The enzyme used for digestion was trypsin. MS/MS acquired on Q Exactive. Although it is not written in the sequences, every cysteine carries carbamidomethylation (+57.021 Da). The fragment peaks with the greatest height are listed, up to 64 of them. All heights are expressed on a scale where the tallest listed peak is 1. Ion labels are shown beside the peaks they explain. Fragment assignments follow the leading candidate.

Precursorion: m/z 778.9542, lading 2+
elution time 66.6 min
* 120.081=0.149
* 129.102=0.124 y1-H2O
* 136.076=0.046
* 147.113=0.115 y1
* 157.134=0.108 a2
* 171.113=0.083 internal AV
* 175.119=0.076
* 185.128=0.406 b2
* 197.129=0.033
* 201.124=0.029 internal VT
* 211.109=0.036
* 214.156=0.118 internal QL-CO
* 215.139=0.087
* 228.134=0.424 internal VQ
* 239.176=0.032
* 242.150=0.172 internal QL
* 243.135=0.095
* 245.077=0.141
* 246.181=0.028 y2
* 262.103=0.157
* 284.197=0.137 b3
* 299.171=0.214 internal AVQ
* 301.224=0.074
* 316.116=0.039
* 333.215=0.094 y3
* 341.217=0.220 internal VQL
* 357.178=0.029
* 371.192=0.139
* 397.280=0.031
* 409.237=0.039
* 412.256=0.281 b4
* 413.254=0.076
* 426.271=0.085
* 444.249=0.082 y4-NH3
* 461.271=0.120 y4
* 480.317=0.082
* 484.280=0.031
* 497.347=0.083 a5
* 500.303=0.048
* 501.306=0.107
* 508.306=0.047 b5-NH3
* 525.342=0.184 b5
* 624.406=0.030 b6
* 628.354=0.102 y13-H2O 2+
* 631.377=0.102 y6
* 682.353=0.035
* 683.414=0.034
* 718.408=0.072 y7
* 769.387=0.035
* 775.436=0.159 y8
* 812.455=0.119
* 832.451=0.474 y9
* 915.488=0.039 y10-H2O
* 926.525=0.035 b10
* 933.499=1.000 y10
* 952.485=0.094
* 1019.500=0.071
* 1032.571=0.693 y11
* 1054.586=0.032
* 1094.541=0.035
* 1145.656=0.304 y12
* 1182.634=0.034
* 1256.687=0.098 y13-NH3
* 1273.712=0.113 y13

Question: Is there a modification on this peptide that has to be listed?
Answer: The answer is no.

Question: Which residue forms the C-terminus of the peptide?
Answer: It is lysine (K).

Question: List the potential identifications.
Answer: {"LAVQLVTGGSGIQSVK": "99%"}

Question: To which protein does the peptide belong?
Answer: D-3-phosphoglycerate dehydrogenase (LOC101266918, A0A3Q7FY03), residues 422 to 437.

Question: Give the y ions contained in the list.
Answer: y1, y2, y3, y4, y6, y7, y8, y9, y10, y11, y12 and y13.

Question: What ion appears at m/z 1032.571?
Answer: The peak at m/z 1032.571 belongs to y11, i.e. the last 11 residues (VTGGSGIQSVK), charge 1+.